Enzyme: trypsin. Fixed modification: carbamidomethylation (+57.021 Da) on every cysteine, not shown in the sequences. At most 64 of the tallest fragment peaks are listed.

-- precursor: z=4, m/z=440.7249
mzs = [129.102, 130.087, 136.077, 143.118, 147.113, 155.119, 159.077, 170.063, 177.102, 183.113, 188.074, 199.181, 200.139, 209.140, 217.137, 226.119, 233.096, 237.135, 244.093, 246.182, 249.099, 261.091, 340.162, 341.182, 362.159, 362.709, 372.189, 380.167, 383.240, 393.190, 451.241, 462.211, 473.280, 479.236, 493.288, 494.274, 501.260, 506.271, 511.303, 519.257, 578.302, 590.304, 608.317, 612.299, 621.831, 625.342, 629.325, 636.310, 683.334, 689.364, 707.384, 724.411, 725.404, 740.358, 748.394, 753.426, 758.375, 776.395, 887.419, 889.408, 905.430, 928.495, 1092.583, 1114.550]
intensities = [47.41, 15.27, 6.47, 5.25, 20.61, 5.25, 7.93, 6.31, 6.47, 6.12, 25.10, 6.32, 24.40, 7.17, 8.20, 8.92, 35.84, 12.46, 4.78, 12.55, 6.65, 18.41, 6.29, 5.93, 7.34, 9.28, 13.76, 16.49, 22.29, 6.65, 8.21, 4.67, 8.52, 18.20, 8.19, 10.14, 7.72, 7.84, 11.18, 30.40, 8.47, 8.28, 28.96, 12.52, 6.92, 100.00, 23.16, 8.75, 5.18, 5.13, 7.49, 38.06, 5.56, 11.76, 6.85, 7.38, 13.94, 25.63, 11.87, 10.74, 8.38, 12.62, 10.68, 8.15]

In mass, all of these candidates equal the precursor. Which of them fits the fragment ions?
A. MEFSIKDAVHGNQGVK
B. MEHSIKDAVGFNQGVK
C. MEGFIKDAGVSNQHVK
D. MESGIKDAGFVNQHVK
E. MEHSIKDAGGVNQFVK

D
b and y ions matched to peaks: 3 for A, 3 for B, 6 for C, 13 for D and 3 for E.

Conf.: 0.99
Peaks accounted for:
* 129.102 = y1-H2O+
* 130.087 = y1-NH3+
* 147.113 = y1+
* 209.140 = HV-CO internal
* 233.096 = a2+
* 237.135 = HV internal
* 244.093 = DAG internal
* 246.182 = y2+
* 261.091 = b2+
* 362.709 = y6++
* 372.189 = y10+++
* 380.167 = NQH internal
* 383.240 = y3+
* 479.236 = VNQH internal
* 493.288 = y4-H2O+
* 494.274 = y4-NH3+
* 511.303 = y4+
* 608.317 = y5-NH3+
* 621.831 = y11++
* 625.342 = y5+
* 707.384 = y6-NH3+
* 724.411 = y6+
* 889.408 = b9+
* 928.495 = y8+
* 1114.550 = y10+